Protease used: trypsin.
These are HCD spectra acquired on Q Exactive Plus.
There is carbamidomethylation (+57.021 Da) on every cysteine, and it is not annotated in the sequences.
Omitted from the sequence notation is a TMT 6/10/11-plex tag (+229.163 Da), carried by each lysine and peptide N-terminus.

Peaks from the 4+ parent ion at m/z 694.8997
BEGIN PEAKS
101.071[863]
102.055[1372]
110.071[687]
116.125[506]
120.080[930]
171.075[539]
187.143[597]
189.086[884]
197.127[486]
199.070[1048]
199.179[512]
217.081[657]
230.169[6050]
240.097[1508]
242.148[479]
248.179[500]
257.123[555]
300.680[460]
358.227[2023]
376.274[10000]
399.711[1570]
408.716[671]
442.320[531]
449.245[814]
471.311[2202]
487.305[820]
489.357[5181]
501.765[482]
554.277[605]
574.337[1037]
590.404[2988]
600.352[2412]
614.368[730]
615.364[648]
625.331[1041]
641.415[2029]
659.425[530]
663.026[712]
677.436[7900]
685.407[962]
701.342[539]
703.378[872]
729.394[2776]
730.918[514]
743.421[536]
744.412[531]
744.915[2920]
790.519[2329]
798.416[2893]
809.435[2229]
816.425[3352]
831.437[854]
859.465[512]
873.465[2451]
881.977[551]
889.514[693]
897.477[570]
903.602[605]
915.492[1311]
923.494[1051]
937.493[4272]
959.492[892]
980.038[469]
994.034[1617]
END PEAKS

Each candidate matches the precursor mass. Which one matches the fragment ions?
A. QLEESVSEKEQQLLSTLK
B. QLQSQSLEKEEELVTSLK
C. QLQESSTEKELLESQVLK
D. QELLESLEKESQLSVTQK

Candidate A.

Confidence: 0.99
Peak identities: 376.274 [y1]; 677.436 [y4]; 230.169 [cleaved tag]; 489.357 [y2]; 937.493 [b12 2+]; 816.425 [b5]; 590.404 [y3]; 744.915 [b9 2+]; 798.416 [b5-H2O]; 729.394 [b4]; 873.465 [b11 2+]; 600.352 [b3]; 790.519 [y5]; 809.435 [b10 2+]; 471.311 [b2]; 358.227 [b1]; 994.034 [b13 2+]; 102.055 [imm(E)]; 915.492 [b6]; 199.070 [int. ES-H2O]; 574.337 [int. SEK]; 189.086 [int. ST]; 703.378 [int. SEKE]; 101.071 [imm(Q)]; 487.305 [int. EK]; 217.081 [int. ES]; 615.364 [int. KEQ]; 903.602 [y6]; 897.477 [b6-H2O]; 257.123 [int. QQ]; 171.075 [int. ST-H2O]; 743.421 [int. KEQQ]; 659.425 [y4-H2O]; 242.148 [int. QL]